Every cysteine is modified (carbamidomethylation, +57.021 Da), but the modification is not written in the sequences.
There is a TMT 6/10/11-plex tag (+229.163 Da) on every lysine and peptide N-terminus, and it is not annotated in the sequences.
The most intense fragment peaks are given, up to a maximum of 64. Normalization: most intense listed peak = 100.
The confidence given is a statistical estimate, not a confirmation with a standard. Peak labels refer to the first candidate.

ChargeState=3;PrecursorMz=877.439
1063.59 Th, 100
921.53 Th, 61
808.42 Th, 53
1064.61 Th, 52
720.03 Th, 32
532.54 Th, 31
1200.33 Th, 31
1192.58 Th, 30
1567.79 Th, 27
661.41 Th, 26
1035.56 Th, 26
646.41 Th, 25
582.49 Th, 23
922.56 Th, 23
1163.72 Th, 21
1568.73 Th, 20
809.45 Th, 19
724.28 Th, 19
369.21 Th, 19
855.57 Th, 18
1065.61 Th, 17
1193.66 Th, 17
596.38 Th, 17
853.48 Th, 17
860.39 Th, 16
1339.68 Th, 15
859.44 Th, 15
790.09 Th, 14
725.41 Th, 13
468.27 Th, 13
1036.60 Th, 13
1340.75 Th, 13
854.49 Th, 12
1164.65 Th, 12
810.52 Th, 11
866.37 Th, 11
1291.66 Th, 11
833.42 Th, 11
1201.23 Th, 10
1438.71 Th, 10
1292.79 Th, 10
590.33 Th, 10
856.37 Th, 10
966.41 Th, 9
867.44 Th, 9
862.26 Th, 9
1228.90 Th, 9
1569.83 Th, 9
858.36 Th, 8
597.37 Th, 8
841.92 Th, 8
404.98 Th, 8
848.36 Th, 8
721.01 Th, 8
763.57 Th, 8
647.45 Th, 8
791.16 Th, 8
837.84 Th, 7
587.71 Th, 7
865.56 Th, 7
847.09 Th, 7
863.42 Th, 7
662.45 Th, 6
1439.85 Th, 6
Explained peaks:
y3 369.21
b5^2 404.98
y4 468.27
y9^2 532.54
b8^2 582.49
b3 590.33
y5 596.38
y5 13C 597.37
b9^2 646.41
b4 or y11-18^2 661.41
b10^2 720.03
y6 724.28
b5 808.42
b5 13C 809.45
y7 853.48
y14^2 855.57
b6 921.53
b6 13C 922.56
y8 966.41
b7 1035.56
b7 13C 1036.60
y9 1063.59
y9 13C 1064.61
b8 1163.72
b8 13C 1164.65
y10 1192.58
y10 13C 1193.66
b18^2 1200.33
b19^2 1228.90
b9 1291.66
b9 13C 1292.79
y11 1339.68
y11 13C 1340.75
b10 1438.71
b10 13C 1439.85
b11 1567.79
b11 13C 1568.73
Possible sequences:
  EACAFLNQQFEPLEQQVHGR (0.99)
PTMs: only the fixed ones
Share of listed intensity explained: 76%
Bond coverage: 16 of 19
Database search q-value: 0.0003
Source protein: Coenzyme F420 hydrogenase (Synpcc7942_1359, Q31NI0)
Organism: Synechococcus elongatus
Precursor neutral mass: 2629.295 Da

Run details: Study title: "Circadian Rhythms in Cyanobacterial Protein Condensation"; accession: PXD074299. Source species: Synechococcus elongatus PCC 7942 = FACHB-805. The sample: strain: PCC 7942; time: dawn; extract: insoluble pellet fraction. The proteins had been digested by trypsin. Spectra were acquired by CID fragmentation; the instrument was Orbitrap Fusion Lumos. Expect fragment mass errors of up to 0.5 m/z.